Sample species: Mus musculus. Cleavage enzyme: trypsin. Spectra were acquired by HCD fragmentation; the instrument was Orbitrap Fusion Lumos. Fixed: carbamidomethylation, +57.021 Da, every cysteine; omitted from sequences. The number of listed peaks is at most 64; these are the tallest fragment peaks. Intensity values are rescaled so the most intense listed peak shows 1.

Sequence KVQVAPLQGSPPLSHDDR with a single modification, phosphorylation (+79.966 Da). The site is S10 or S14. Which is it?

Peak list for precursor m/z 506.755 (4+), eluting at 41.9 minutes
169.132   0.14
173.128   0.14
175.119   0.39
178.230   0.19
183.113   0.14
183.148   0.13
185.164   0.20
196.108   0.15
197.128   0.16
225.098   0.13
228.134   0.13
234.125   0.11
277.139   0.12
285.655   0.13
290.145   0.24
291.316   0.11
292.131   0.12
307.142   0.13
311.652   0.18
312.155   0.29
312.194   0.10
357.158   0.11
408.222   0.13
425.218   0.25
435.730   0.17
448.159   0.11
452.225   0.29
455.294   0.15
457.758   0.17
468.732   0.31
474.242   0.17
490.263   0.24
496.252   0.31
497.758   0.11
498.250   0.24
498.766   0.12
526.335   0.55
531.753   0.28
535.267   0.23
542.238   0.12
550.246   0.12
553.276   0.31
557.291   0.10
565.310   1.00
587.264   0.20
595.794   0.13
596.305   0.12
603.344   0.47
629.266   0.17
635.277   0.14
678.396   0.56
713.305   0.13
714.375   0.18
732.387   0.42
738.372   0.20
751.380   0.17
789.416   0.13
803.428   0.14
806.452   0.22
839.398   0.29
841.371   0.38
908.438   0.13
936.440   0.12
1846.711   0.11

The evidence from y8^2 at 468.732, y5 at 629.266 and y7 at 839.398 fits S10 and not S14. It is on S10, making the peptide KVQVAPLQGS(+79.97)PPLSHDDR.

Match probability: 0.99
Peak labels: 175.119 (y1), 290.145 (y2), 312.194 (b6^2), 455.294 (b4), 468.732 (y8^2), 526.335 (b5), 531.753 (y10-H3PO4^2), 542.238 (y4), 629.266 (y5), 839.398 (y7), 936.440 (y8)